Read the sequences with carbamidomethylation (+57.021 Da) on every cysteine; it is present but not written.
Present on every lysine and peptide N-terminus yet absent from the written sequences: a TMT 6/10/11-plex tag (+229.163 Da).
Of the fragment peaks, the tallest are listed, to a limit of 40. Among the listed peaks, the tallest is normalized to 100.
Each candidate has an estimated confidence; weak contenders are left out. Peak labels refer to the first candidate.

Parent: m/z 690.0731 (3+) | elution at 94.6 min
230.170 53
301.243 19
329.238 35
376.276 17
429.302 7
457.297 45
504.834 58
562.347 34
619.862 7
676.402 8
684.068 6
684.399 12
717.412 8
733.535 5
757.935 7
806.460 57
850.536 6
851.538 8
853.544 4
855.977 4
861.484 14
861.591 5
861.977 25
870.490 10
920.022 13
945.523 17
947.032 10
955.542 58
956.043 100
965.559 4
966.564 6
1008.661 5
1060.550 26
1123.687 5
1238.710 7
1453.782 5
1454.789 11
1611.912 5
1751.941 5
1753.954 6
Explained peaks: 230.170 (intact tag), 301.243 (a1+), 329.238 (b1+), 376.276 (y1+), 429.302 (a2+), 457.297 (b2+), 504.834 (y4++), 562.347 (y5++), 619.862 (y6++), 676.402 (y7++), 684.068 (parent-H2O+++), 684.399 (parent-NH3+++), 717.412 (b4+), 733.535 (y2+), 757.935 (y8++), 806.460 (y9++), 861.484 (y10-H2O++), 861.591 (y3+), 861.977 (y10-NH3++), 870.490 (y10++), 945.523 (b6+), 1008.661 (y4+), 1060.550 (b7+), 1123.687 (y5+), 1238.710 (y6+), 1611.912 (y9+)
Peptide matches:
- VQPYLDDFQKK (0.99)
Modified residues: only the fixed ones
Calculated monoisotopic mass: 2067.1973 Da
Mass error: +0.1 ppm
Share of listed intensity explained: 67%
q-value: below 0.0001
Neutral mass: 2067.197 Da
Residues the ladder does not order: none

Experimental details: The sample was sourced from Felis catus. enzyme=trypsin. Run on Orbitrap Fusion Lumos.